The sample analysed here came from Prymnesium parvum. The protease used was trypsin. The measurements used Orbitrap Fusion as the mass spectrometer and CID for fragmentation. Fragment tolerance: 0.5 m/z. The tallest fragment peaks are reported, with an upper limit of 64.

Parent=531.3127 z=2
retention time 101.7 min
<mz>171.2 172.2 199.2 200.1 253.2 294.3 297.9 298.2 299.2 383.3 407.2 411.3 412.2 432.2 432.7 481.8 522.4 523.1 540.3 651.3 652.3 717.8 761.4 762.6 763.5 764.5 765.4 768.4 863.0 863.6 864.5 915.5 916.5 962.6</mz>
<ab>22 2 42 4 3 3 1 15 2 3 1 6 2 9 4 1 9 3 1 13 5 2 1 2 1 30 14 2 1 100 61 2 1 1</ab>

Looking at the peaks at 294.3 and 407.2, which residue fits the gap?
gap=112.9; residue=leucine or isoleucine (L/I); residue mass=113.1

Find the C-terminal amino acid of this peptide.
K, that is, lysine.

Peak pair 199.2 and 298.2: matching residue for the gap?
Between the peaks lies a gap of 99.0, matching valine (V), for which the residue mass is 99.1.

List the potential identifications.
VVVIEDLFK
Estimated confidence: 99%
Other candidates: none in contention

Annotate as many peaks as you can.
171.2 -> a2, 199.2 -> b2, 294.3 -> y2, 298.2 -> b3, 383.3 -> a4, 407.2 -> y3, 411.3 -> b4, 412.2 -> b4 iso1, 432.2 -> y7 2+, 651.3 -> y5, 652.3 -> y5 iso1, 764.5 -> y6, 765.4 -> y6 iso1, 863.6 -> y7, 864.5 -> y7 iso1, 915.5 -> b8, 916.5 -> b8 iso1

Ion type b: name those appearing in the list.
b2, b3, b4 and b8.

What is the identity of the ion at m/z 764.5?
What appears at m/z 764.5 is y6, namely the last 6 residues (IEDLFK), charge 1+.

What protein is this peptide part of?
Uncharacterized protein (AB1Y20_011260, A0AB34IPK7), residues 85 to 93.